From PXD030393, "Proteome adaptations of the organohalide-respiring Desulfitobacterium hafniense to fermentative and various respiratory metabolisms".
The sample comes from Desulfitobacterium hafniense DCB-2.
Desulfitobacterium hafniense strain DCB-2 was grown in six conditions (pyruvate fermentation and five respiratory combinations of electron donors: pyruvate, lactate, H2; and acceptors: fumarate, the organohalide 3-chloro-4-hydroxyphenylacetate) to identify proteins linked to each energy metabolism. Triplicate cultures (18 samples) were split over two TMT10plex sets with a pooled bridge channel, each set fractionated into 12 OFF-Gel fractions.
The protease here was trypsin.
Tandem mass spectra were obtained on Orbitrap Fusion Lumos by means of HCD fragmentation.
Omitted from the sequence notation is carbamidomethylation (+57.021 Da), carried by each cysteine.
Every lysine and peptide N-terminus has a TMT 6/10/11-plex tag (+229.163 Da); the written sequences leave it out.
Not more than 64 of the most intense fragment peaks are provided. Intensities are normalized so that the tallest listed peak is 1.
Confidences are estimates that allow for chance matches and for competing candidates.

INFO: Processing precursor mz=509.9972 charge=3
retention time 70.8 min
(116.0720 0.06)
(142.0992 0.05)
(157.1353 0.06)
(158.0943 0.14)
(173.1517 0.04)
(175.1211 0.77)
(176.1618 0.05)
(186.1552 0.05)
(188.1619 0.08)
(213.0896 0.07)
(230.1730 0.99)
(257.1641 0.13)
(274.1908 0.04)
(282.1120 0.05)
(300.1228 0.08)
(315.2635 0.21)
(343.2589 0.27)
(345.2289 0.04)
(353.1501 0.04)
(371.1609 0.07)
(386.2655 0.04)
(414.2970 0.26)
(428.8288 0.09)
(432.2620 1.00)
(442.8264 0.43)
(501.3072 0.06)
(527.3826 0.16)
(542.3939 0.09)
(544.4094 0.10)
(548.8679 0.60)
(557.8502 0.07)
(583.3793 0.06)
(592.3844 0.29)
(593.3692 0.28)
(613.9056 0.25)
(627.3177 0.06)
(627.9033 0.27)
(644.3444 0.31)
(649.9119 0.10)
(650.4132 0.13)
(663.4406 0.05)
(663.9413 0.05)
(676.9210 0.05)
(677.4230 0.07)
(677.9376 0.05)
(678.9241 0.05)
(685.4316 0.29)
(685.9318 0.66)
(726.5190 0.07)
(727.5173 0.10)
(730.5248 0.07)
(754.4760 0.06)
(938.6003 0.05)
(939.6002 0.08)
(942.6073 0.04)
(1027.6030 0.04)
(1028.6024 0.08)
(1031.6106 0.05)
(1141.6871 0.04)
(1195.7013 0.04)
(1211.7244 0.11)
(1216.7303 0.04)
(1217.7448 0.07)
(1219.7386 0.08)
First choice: IALKPDSAVR, high
Modifications: only the fixed ones; Molecular formula: C63[13C]8H124N16[15N]2O18; Precursor error: +9.6 ppm; Share of listed intensity explained: 67%; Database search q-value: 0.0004; Taxon: Desulfitobacterium hafniense; Precursor neutral mass: 1526.970 Da
Fragment ions:
y1-NH3	158.0943
y1	175.1211
internal PD	213.0896
tag ion	230.1730
y2-NH3	257.1641
y2	274.1908
internal PDS-H2O	282.1120
internal PDS	300.1228
a1	315.2635
b1	343.2589
y3	345.2289
internal PDSA	371.1609
b2	414.2970
y4	432.2620
b4(2+)	442.8264
y7(2+)	501.3072
b3	527.3826
internal ALK	542.3939
b6(2+)	548.8679
y8(2+)	557.8502
b7-H2O(2+)	583.3793
b7(2+)	592.3844
y9(2+)	593.3692
y6-NH3	627.3177
b8(2+)	627.9033
y6	644.3444